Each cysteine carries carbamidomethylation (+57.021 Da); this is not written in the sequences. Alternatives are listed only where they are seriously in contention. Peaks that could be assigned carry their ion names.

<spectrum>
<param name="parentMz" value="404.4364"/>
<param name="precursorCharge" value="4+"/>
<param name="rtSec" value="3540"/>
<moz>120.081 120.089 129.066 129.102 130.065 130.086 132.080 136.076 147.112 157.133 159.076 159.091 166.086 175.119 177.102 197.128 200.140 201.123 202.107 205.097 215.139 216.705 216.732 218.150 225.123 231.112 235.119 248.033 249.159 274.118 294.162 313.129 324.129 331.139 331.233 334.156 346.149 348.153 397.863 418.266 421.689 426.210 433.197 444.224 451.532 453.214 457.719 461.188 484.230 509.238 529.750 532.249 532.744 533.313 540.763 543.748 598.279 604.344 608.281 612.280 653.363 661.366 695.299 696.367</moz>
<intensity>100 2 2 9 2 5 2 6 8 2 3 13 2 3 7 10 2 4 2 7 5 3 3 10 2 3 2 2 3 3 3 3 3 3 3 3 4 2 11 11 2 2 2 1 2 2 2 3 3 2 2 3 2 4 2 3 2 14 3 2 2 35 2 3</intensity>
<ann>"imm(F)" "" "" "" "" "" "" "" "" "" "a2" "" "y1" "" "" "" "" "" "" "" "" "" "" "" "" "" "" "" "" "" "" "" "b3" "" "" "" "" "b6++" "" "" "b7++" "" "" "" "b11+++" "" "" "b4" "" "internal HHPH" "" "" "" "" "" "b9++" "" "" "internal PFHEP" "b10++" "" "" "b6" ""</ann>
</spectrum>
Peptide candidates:
1. DAHHPHFPFHEPF (confidence 0.99)
Formula: C78H95N21O18 | Theoretical neutral mass: 1613.7164 Da | Mass error: +0.1 ppm | Cleavages seen: 8 of 12 | Measured neutral mass: 1613.716 Da

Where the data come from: The enzyme used for digestion was trypsin. The measurements used Q Exactive HF-X as the mass spectrometer and HCD for fragmentation.